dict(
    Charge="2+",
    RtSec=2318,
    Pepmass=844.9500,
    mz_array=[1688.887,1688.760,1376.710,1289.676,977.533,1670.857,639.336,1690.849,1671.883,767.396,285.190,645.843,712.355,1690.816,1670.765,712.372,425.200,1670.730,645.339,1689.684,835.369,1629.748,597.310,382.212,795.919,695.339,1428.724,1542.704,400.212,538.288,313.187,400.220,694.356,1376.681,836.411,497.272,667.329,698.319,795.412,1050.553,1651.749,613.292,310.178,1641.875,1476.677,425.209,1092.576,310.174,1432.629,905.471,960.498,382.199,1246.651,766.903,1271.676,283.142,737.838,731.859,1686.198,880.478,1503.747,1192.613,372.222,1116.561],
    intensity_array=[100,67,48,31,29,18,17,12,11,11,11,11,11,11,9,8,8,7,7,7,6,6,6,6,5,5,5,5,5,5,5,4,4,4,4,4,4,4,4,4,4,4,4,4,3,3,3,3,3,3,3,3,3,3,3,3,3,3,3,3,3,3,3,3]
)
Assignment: VGGVSPTNPIQTIDYK (almost certain)
Precursor error: +4.3 ppm
Bonds covered: 12 of 15
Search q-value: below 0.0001
From protein: RHS repeat-associated core domain-containing protein (D1632_16575, A0A3M7L763)
Assigned peaks: p at 1688.887; y12 at 1376.710; y11 at 1289.676; y8 at 977.533; y5 at 639.336; y6 at 767.396; a4 at 285.190; y11^2+ M+1 at 645.843; b8 at 712.355; y3 at 425.200; y11^2+ at 645.339; b5-18 at 382.212; y15^2+ M+1 at 795.919; b8-17 at 695.339; y4 at 538.288; b4 at 313.187; b5 at 400.220; b8-18 at 694.356; b6 at 497.272; y15^2+ at 795.412; b11 at 1050.553; y2 at 310.178; b10-17 at 905.471; y8-17 at 960.498; y14^2+ at 766.903; y11-18 at 1271.676; y7 at 880.478; y10 at 1192.613; a5 at 372.222

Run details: Sample organism: Chryseobacterium nematophagum. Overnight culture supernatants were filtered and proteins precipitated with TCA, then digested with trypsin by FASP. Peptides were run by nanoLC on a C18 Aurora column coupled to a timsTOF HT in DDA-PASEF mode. Experimental condition: material: culture supernatant (secreted proteins); genotype: wild type; time: overnight culture; extract: TCA precipitation. Digest: trypsin. The measurements were made on timsTOF HT.